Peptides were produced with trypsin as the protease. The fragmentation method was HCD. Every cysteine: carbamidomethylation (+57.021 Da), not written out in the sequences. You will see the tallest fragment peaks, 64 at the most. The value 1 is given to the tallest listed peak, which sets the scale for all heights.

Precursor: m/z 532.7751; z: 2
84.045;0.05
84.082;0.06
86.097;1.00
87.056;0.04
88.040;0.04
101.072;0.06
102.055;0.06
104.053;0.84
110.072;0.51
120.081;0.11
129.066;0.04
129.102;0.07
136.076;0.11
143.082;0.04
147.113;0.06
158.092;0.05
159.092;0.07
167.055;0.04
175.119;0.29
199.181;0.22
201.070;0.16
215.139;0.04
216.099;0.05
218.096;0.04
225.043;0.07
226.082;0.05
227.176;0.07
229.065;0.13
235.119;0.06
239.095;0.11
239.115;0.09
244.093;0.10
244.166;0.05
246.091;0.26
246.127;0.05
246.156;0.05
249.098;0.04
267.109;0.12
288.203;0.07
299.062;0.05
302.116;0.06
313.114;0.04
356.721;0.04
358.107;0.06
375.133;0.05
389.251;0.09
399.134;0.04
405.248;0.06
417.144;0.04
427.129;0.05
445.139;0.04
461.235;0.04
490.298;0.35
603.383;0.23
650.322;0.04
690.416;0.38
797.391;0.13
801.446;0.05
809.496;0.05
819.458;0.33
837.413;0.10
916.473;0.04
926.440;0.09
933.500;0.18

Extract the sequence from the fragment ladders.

Neutral precursor mass: 1063.536 Da, from m/z 532.7751 at charge 2+.

y series, C-terminal residue first, counted from water plus a proton (19.018):
y1 175.119: +156.101 = R
y2 288.203: +113.084 = L/I
y3 389.251: +101.048 = T
y4 490.298: +101.047 = T
y5 603.383: +113.085 = L/I
y6 690.416: +87.033 = S
y7 819.458: +129.042 = E
y8 933.500: +114.042 = N
Gap from the last y ion to MH+: 131.04 = M

Start at 1.007 (a proton) and follow the b series from the N-terminus:
b2 246.091: +245.084 = a mass that would fit M + N
b3 375.133: +129.042 = E

Answer: the peptide is MNESITTLR, with calculated mass 1063.533 Da. Note that the steps do not separate L from I.

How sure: high
Fragment ions: 175.119 [y(1)+] | 288.203 [y(2)+] | 389.251 [y(3)+] | 490.298 [y(4)+] | 603.383 [y(5)+] | 690.416 [y(6)+] | 819.458 [y(7)+] | 933.500 [y(8)+] | 246.091 [b(2)+] | 375.133 [b(3)+] | 158.092 [y(1)-NH3+] | 801.446 [y(7)-H2O+] | 916.473 [y(8)-NH3+] | 229.065 [b(2)-NH3+] | 358.107 [b(3)-NH3+] | 445.139 [b(4)-NH3+] | 218.096 [a(2)+] | 215.139 [internal IT] | 216.099 [internal NE-CO] | 226.082 [internal NE-H2O] | 244.093 [internal NE] | 84.045 [imm E-H2O] | 86.097 [imm L/I] | 87.056 [imm N] | 102.055 [imm E] | 104.053 [imm M]